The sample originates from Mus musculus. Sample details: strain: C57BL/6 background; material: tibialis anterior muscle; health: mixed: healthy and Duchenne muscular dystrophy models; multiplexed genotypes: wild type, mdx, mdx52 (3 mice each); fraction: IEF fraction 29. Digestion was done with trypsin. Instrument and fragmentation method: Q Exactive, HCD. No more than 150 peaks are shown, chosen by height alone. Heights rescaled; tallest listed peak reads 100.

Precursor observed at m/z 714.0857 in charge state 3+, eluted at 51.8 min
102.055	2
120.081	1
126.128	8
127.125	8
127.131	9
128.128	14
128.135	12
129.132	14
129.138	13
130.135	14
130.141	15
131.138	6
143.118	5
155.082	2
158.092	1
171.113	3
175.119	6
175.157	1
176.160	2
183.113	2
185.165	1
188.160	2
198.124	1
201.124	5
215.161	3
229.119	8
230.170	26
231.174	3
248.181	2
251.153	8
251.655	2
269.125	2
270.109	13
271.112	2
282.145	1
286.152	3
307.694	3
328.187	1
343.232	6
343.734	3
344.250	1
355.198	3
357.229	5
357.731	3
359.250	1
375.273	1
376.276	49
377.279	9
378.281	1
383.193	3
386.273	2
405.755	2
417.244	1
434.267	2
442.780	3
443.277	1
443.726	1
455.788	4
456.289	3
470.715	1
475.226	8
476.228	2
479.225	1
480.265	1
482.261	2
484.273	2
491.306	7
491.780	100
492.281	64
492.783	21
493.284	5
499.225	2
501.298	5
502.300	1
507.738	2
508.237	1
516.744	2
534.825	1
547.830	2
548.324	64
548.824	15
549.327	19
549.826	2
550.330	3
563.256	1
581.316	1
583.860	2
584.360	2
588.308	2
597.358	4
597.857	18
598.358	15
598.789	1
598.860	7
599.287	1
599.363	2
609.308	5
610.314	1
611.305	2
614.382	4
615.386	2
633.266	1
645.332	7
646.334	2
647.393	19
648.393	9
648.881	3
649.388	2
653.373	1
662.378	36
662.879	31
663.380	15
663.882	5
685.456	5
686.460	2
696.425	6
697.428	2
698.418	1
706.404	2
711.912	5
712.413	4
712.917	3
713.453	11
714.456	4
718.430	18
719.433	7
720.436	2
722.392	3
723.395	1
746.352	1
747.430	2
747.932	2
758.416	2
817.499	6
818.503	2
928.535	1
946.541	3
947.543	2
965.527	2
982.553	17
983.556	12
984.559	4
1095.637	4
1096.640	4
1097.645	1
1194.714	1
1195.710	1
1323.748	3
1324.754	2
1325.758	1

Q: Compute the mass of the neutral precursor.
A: 2139.235 Da, from (m/z − 1.00728) × 3.

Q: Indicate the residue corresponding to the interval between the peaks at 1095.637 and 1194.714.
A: The step is 99.077; valine (V) has residue mass 99.068 and matches it.

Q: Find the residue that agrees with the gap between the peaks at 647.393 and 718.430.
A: Observed 71.037, residue mass 71.037, matched to alanine (A).

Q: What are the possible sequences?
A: {"(tmt)-RDIVPGDIVEVAVGDK(tmt)": "99%"}

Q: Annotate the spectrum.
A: imm E at 102.055, reporter ion at 126.128, reporter ion at 127.125, reporter ion at 127.131, reporter ion at 128.128, reporter ion at 128.135, reporter ion at 129.132, reporter ion at 129.138, reporter ion at 130.135, reporter ion at 130.141, reporter ion at 131.138, internal VA-CO at 143.118, internal PG at 155.082, internal VA at 171.113, internal DI-CO at 201.124, internal DI at 229.119, intact tag at 230.170, intact tag isotope at 231.174, b2++ at 251.153, b2++ isotope at 251.655, internal PGD at 270.109, internal PGD isotope at 271.112, b3++ at 307.694, internal DIV at 328.187, b4++ at 357.229, b4++ isotope at 357.731, y1-NH3 at 359.250, y1 at 376.276, y1 isotope at 377.279, y1 2nd isotope at 378.281, internal PGDI at 383.193, b1 at 386.273, b5++ at 405.755, b6++ at 434.267, internal PGDIV at 482.261, b2-NH3 at 484.273, y2 at 491.306, b7++ at 491.780, b7++ isotope at 492.281, b7++ 2nd isotope at 492.783, b7++ 3rd isotope at 493.284, b2 at 501.298, b2 isotope at 502.300, y3 at 548.324, y3 isotope at 549.327, y3 2nd isotope at 550.330, b3-NH3 at 597.358, b9++ at 597.857, b9++ isotope at 598.358, b9++ 2nd isotope at 598.860, b9++ 3rd isotope at 599.363, internal PGDIVE at 611.305, b3 at 614.382, b3 isotope at 615.386, y4 at 647.393, y4 isotope at 648.393, b10-H2O++ at 653.373, b10++ at 662.378, b10++ isotope at 662.879, b10++ 2nd isotope at 663.380, b10++ 3rd isotope at 663.882, b4-NH3 at 696.425, b4-NH3 isotope at 697.428, b11++ at 711.912, b11++ isotope at 712.413, b11++ 2nd isotope at 712.917, y5 at 718.430, y5 isotope at 719.433, y5 2nd isotope at 720.436, b12++ at 747.430, b12++ isotope at 747.932, y6 at 817.499, y6 isotope at 818.503, y7-H2O at 928.535, y7 at 946.541, y7 isotope at 947.543, b7-NH3 at 965.527, b7 at 982.553, b7 isotope at 983.556, b7 2nd isotope at 984.559, b8 at 1095.637, b8 isotope at 1096.640, b8 2nd isotope at 1097.645, b9 at 1194.714, b9 isotope at 1195.710, b10 at 1323.748, b10 isotope at 1324.754, b10 2nd isotope at 1325.758